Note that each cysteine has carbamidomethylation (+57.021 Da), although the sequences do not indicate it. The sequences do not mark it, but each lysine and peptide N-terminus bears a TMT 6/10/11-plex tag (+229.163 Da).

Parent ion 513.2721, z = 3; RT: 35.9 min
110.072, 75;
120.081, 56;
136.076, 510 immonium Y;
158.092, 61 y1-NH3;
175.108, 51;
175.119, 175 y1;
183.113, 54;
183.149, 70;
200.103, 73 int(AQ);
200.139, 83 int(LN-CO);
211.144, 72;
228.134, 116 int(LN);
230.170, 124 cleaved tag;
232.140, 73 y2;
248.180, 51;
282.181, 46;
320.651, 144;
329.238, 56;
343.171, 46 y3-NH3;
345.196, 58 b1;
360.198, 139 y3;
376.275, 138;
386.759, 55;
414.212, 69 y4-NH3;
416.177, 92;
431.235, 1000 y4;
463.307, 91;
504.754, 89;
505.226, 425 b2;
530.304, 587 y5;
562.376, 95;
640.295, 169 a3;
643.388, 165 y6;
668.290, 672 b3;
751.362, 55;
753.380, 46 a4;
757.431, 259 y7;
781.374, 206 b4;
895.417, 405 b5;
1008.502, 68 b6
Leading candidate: DCYLNLVAQGR, probability 99%
Mods: only the fixed ones | Molecular formula: C63[13C]4H109N18[15N]O20S | Explained intensity: 81% | Source protein: glutamate synthase (NADPH) (DQK91_01380, A0A6P1ZLD3) | Residues: 400-410 | Protein's organism: Oceanidesulfovibrio marinus | Observed mass: 1536.794 Da

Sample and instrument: Species: Oceanidesulfovibrio marinus. Experimental condition: run type: fraction series; strain: CS1; material: cells. The digesting enzyme was trypsin. The instrument in this experiment was Q Exactive Plus; ions were fragmented by HCD.